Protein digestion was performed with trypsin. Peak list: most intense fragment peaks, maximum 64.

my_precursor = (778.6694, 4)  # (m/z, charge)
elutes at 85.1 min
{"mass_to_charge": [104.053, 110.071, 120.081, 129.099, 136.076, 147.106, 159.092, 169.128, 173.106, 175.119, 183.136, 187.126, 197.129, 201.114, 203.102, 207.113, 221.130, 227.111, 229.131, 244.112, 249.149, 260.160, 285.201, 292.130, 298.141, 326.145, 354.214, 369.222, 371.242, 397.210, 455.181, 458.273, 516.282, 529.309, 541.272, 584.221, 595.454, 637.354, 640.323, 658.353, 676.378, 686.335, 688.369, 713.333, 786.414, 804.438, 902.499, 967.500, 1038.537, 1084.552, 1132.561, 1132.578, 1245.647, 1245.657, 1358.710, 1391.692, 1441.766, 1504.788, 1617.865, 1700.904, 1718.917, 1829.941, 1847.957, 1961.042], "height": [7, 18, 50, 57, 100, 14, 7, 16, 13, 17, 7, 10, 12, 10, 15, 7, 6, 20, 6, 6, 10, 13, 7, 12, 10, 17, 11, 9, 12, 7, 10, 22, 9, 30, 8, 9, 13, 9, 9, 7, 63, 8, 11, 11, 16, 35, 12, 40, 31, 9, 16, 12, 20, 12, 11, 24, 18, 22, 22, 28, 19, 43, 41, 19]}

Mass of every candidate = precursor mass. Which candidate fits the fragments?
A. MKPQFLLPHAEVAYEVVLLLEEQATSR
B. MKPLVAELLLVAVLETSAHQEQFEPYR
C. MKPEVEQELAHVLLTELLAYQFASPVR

Pick C, MKPEVEQELAHVLLTELLAYQFASPVR.

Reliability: 99%
Fragment ions: 136.076 (immonium Y); 676.378 (y6+); 120.081 (immonium F); 1829.941 (b16-H2O+); 1847.957 (b16+); 967.500 (y8+); 804.438 (y7+); 1038.537 (y9+); 529.309 (y5+); 1700.904 (b15-H2O+); 1391.692 (b12+); 458.273 (y4+); 1504.788 (b13+); 1617.865 (b14+); 1961.042 (b17+); 1718.917 (b15+); 110.071 (immonium H); 175.119 (y1+); 371.242 (y3+); 292.130 (int YQ); 197.129 (int PV); 354.214 (y3-NH3+); 688.369 (y12-H2O++); 104.053 (immonium M)